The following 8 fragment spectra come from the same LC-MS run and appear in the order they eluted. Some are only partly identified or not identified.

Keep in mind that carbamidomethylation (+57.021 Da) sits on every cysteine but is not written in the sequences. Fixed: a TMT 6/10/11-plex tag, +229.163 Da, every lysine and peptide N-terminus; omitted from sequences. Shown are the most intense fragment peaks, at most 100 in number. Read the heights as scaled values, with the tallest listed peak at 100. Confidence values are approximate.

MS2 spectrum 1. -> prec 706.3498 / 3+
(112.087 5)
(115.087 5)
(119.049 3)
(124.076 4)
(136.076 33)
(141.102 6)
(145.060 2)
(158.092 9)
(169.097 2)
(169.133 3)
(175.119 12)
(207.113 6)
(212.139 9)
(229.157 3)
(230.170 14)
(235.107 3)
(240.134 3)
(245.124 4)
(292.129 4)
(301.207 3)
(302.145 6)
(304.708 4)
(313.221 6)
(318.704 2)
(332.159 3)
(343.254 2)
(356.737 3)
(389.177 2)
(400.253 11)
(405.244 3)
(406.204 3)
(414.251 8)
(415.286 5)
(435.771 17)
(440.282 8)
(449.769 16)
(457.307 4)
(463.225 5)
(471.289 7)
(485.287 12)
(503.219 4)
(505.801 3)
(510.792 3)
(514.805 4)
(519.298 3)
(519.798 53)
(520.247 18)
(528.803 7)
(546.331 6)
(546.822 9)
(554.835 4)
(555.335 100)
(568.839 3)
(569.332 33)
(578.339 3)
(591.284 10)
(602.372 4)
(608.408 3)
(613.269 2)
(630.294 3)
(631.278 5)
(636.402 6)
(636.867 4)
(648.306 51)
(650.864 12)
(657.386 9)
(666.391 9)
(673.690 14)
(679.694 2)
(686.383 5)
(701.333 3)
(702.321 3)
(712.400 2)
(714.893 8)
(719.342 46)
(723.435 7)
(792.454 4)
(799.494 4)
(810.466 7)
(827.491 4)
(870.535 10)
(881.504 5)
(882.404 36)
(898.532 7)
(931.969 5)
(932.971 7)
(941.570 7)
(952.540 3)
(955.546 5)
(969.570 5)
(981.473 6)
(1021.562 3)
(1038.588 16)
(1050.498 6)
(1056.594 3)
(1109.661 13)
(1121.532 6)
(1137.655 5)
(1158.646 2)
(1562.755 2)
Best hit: ARPVSSAAS(ph)VYAGAGGSGSR
ID confidence: high, 99%
Lower-ranked matches: none found
Residues whose order the peaks leave open: P3-S6, S17-S19
Peak assignments:
519.798  b9-H3PO4^2+
648.306  y8
719.342  y9
882.404  y10
136.076  immonium Y
569.332  b10-H3PO4^2+
520.247  y6
1038.588  b9-H3PO4
449.769  b7^2+
230.170  whole tag
673.690  precursor-H3PO4^3+
650.864  b11-H3PO4^2+
175.119  y1
485.287  b8^2+
870.535  a7
591.284  y7
158.092  y1-NH3
440.282  b2-NH3
714.893  b13-H3PO4^2+
414.251  b6^2+
723.435  b5-NH3
898.532  b7
810.466  b6-NH3
941.570  a8
636.402  b4-NH3
981.473  y11
1121.532  y13-H3PO4
207.113  int YA-CO
302.145  y3-NH3
1050.498  y12-H3PO4
881.504  b7-NH3
463.225  y5
631.278  y8-NH3
1137.655  b10-H3PO4
686.383  b12-H3PO4^2+
112.087  immonium R-NH3
969.570  b8
245.124  y2-NH3
457.307  b2
827.491  b6
292.129  int YAG
503.219  y6-NH3
799.494  a6
702.321  y9-NH3
701.333  y9-H2O
630.294  y8-H2O
406.204  y4
301.207  b1
235.107  int YA
952.540  b8-NH3
229.157  b2^2+
405.244  b6-H2O^2+
1562.755  y18-H3PO4
145.060  int GS
318.704  b4-NH3^2+
389.177  y4-NH3

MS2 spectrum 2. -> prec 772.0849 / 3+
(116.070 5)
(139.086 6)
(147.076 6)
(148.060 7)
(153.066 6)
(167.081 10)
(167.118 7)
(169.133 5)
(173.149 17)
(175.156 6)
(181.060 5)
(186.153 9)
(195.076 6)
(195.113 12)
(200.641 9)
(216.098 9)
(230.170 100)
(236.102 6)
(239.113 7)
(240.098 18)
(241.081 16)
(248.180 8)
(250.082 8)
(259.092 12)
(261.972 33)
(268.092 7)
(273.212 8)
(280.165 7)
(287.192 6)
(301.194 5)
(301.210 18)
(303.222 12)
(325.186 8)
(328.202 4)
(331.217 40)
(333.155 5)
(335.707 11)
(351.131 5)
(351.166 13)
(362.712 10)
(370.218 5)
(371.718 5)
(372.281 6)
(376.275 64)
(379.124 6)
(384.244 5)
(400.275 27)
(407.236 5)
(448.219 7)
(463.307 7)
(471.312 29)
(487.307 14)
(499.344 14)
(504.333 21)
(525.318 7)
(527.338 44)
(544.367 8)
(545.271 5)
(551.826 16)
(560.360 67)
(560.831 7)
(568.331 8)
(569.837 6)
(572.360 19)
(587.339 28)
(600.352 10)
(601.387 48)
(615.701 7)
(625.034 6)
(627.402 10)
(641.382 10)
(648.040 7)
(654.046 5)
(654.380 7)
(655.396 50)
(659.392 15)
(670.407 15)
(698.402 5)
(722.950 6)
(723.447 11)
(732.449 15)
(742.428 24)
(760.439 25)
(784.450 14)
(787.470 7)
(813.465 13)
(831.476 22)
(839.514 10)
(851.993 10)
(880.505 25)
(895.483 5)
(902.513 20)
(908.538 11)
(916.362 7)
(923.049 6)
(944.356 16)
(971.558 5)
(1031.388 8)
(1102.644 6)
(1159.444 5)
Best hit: AVATSTAAPPPPSS(ph)PLPSK
ID confidence: fairly high, 90%
Lower-ranked matches: AVATSTAAPPPPS(ph)SPLPSK (very low, 5%)
Too few site-determining ions to place the modification firmly.
Residues whose order the peaks leave open: P9-L16
Peak assignments (best match):
230.170  whole tag
560.360  y3
376.275  y1
471.312  b3
400.275  b2
760.439  b6
742.428  b6-H2O
831.476  b7
902.513  b8
572.360  b4
301.210  b1
732.449  a6
659.392  b5
813.465  b7-H2O
641.382  b5-H2O
839.514  y6-H3PO4
544.367  a4
273.212  a1
560.831  y9-H3PO4^2+
463.307  y2
372.281  a2

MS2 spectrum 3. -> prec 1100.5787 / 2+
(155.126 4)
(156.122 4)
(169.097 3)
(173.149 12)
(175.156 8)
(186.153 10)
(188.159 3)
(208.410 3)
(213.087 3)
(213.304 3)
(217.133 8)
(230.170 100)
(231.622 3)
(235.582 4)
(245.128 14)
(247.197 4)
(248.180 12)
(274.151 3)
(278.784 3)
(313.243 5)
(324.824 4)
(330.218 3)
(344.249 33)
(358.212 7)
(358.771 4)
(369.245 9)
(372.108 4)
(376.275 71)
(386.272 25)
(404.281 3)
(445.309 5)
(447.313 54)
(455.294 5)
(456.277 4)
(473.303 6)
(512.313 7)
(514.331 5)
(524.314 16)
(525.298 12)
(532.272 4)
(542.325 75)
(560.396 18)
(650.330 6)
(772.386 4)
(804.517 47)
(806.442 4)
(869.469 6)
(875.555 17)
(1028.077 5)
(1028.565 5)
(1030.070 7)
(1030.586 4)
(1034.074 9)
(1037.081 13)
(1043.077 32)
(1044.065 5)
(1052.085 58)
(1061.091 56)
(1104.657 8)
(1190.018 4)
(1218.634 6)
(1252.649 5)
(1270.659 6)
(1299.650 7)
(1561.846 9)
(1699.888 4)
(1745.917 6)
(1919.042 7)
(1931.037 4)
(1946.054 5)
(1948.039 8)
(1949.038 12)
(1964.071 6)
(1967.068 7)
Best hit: RSS(ph)PTQETQAPFIAK as its M+1 isotope
ID confidence: low, 50%
Lower-ranked matches: RSS(ph)PTQ(deam)ETQAPFIAK (very low, 35%); RSSPT(ph)QETQAPFIAK as its M+1 isotope (very low, 10%)
Peak assignments (best match):
230.170  whole tag
542.325  b3-H3PO4
376.275  y1
447.313  y2
804.517  y5
386.272  b1
560.396  y3
875.555  y6
1104.657  y8
358.212  int PFI
473.303  b2
445.309  a2
455.294  b2-H2O
456.277  b2-NH3

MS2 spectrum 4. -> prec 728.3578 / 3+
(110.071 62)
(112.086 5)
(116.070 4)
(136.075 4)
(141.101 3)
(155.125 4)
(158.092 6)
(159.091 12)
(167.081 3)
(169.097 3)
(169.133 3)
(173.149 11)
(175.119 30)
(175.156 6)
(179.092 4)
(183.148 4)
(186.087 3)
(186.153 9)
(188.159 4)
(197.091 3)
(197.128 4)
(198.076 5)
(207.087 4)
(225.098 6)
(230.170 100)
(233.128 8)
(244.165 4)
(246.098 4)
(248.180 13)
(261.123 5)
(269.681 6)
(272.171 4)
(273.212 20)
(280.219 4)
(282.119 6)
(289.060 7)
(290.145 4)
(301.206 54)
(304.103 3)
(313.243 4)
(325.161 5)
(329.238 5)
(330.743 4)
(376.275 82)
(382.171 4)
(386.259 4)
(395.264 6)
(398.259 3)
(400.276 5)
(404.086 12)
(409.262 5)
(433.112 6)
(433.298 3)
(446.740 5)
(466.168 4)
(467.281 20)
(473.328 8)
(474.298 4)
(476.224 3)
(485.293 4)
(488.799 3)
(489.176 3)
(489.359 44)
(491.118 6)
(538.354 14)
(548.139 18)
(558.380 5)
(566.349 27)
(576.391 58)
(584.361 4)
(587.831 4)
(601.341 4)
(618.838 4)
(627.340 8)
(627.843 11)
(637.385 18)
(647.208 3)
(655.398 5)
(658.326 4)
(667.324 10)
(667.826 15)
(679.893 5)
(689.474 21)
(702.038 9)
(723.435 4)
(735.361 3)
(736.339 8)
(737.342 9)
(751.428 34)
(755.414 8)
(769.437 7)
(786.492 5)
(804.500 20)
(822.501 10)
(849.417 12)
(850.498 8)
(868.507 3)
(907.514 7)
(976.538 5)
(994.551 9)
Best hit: KTEGTY(ph)DLPYWDR as its M+1 isotope
ID confidence: low, 60%
Lower-ranked matches: none found
Peak assignments:
230.170  whole tag
175.119  y1
667.826  b7^2+ isotope
849.417  y6
159.091  immonium W
667.324  b7^2+
737.342  y5 isotope
736.339  y5
158.092  y1-NH3
409.262  b3^2+
112.086  immonium R-NH3
136.075  immonium Y
290.145  y2
476.224  y3

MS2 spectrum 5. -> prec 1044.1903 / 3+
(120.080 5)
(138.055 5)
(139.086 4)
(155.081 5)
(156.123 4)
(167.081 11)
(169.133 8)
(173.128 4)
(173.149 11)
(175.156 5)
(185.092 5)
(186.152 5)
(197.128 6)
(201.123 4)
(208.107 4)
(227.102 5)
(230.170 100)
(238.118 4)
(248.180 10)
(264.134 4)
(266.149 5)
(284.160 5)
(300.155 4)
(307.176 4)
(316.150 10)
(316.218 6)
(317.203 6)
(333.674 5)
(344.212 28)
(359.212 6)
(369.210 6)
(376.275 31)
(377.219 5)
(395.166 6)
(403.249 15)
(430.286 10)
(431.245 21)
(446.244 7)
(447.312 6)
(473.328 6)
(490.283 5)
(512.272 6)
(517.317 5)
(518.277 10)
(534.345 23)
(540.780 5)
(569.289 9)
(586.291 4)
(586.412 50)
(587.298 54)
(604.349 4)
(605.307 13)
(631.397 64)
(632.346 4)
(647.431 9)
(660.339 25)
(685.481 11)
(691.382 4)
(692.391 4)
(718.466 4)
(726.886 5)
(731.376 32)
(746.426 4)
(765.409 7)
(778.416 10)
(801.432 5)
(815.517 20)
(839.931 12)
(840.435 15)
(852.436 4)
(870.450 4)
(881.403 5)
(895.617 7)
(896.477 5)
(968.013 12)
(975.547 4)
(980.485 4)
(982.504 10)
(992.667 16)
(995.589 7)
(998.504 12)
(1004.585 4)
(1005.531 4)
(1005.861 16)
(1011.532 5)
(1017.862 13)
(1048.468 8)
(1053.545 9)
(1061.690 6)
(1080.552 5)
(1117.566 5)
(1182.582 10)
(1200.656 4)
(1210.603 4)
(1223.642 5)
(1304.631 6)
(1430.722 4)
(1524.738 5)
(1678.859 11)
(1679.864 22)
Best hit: NSSSPVS(ph)LDAALPESSNVYRDPSAK as its M+1 isotope
ID confidence: fairly high, 90%
Lower-ranked matches: NSSS(ph)PVSLDAALPESSNVYRDPSAK as its M+1 isotope (very low, 5%)
Too few site-determining ions to place the modification firmly.
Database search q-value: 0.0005 | Residues whose order the peaks leave open: P5-V6, S7-A11, P13-E14, S15-R20
Peak assignments (best match):
230.170  whole tag
631.397  y4
587.298  b4-H2O
376.275  y1
344.212  b1
534.345  y3
1679.864  y13 isotope
431.245  b2
840.435  y13^2+ isotope
403.249  a2
605.307  b4
839.931  y13^2+
1678.859  y13
518.277  b3
430.286  y2-NH3
447.312  y2
316.218  a1
896.477  y14^2+
517.317  y3-NH3
284.160  int SPV
726.886  y11^2+
490.283  a3
801.432  b6
266.149  int SPV-H2O
746.426  y5
300.155  int LDA
870.450  b7-H3PO4

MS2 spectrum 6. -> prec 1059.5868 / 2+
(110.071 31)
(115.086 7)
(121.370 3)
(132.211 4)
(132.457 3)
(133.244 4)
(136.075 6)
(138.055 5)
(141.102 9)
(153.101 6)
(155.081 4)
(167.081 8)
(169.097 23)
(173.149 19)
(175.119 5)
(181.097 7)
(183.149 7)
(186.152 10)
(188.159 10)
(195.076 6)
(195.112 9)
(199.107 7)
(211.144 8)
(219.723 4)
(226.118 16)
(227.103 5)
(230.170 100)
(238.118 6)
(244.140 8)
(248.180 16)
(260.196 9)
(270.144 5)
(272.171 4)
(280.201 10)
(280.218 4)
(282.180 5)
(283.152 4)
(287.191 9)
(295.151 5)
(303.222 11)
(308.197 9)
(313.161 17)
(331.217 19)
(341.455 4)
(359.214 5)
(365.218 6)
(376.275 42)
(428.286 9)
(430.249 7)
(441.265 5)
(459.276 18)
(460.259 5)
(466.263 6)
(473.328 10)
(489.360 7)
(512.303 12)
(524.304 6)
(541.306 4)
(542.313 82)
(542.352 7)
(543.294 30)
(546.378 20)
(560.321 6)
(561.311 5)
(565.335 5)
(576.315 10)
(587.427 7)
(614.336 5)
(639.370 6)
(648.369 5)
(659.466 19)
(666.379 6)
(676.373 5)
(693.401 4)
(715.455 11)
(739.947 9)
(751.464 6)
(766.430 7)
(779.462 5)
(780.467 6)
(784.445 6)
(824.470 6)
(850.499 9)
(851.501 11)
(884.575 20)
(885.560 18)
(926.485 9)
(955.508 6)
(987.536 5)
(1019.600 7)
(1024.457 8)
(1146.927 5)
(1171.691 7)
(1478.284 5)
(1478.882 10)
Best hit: TQTPPLGQT(ph)PQLGLK as its M+1 isotope
ID confidence: medium, 75%
Lower-ranked matches: TQT(ph)PPLGQTPQLGLK as its M+1 isotope (very low, 5%); TQTPPLGQT(ph)PQ(deam)LGLK (very low, 5%); TQTPPLGQ(deam)T(ph)PQLGLK (very low, 5%)
Peak assignments (best match):
230.170  whole tag
542.313  b3-H2O
376.275  y1
543.294  b3-NH3
884.575  y6
546.378  y3
331.217  b1
659.466  y4
459.276  b2
303.222  a1
308.197  int PPL
489.360  y2
560.321  b3
365.218  int PPLG
639.370  b4-H2O
441.265  b2-H2O

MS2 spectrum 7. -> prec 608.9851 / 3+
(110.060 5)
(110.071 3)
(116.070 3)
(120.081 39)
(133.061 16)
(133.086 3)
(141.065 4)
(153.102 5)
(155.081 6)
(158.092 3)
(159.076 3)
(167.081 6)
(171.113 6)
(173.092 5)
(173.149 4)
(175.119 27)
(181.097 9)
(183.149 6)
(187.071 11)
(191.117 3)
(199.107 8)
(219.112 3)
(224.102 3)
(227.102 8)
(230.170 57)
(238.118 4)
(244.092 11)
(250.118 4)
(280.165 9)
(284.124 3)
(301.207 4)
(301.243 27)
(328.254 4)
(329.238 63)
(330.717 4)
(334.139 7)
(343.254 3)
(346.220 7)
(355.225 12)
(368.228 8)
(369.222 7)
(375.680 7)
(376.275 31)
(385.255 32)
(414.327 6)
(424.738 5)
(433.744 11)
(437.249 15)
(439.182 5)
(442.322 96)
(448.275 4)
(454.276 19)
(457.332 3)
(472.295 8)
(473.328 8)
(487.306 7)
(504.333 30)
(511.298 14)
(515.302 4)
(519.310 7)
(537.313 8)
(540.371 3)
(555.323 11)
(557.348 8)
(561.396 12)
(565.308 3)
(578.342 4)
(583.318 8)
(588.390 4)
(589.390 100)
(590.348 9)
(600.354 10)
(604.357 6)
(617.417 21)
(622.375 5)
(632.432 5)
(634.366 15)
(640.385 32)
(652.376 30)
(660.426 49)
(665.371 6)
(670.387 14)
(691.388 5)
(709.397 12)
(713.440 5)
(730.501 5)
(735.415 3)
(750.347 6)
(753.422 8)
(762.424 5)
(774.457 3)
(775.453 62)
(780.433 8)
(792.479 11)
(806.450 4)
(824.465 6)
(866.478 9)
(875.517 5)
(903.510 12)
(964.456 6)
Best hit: VLFADQATPTS(ph)PIR
ID confidence: medium, 80%
Lower-ranked matches: VLFADQAT(ph)PTSPIR (very low, 10%); VLFADQATPT(ph)SPIR (very low, 5%)
Too few site-determining ions to place the modification firmly.
Peak assignments (best match):
589.390  b3
442.322  b2
329.238  b1
775.453  b5
230.170  whole tag
660.426  b4
120.081  immonium F
385.255  y3
652.376  y6-H3PO4
301.243  a1
175.119  y1
454.276  y4-H3PO4
903.510  b6
561.396  a3
555.323  y5-H3PO4
244.092  int DQ
187.071  int AD
181.097  int TP-H2O
753.422  y7-H3PO4
368.228  y3-NH3
199.107  int TP
375.680  y6^2+
334.139  int FAD
750.347  y6
414.327  a2
824.465  y8-H3PO4
171.113  int TP-CO
155.081  int AT-H2O
173.092  int AT
875.517  a6
632.432  a4
158.092  y1-NH3
159.076  int AD-CO
191.117  int FA-CO
219.112  int FA

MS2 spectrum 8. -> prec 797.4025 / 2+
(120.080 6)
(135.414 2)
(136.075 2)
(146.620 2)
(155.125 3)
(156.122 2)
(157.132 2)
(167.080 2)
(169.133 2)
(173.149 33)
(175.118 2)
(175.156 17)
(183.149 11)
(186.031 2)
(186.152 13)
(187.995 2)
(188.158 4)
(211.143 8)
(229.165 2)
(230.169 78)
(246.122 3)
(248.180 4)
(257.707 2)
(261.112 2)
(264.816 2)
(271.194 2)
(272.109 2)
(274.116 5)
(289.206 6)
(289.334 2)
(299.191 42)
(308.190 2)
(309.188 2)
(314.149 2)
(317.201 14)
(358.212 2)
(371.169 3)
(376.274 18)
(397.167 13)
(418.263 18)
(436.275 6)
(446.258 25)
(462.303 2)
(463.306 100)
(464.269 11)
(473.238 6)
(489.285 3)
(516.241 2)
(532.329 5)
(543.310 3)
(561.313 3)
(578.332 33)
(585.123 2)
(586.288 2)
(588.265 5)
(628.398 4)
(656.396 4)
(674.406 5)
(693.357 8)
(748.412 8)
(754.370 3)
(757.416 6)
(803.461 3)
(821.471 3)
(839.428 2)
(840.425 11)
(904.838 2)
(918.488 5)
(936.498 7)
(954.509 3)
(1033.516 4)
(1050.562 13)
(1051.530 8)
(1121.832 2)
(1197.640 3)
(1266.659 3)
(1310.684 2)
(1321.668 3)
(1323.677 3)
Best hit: SFPLFDN(deam)S(ph)K
ID confidence: low, 55%
Lower-ranked matches: S(ph)FPLFDNSK as its M+1 isotope (very low, 25%); SFPLFDNS(ph)K as its M+1 isotope (very low, 10%)
Peak assignments (best match):
230.169  whole tag
446.258  b2-H2O
376.274  y1
317.201  b1
464.269  b2
748.412  precursor-H3PO4^2+
1051.530  b7
936.498  b6
289.206  a1
436.275  a2
473.238  int PLFD
120.080  immonium F
674.406  b4
918.488  b6-H2O
588.265  int PLFDN(deam)
1033.516  b7-H2O
656.396  b4-H2O
543.310  b3-H2O
821.471  b5
803.461  b5-H2O
358.212  int FPL

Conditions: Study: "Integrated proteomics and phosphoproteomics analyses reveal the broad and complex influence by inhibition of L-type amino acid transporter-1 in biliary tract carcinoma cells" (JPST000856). Taxonomy: Homo sapiens. Sample conditions: strain: HuCCT1; material: biliary tract cancer cells; extract: IMAC phosphopeptide enrichment. Protein digestion was performed with trypsin. The measurements were made on Q Exactive.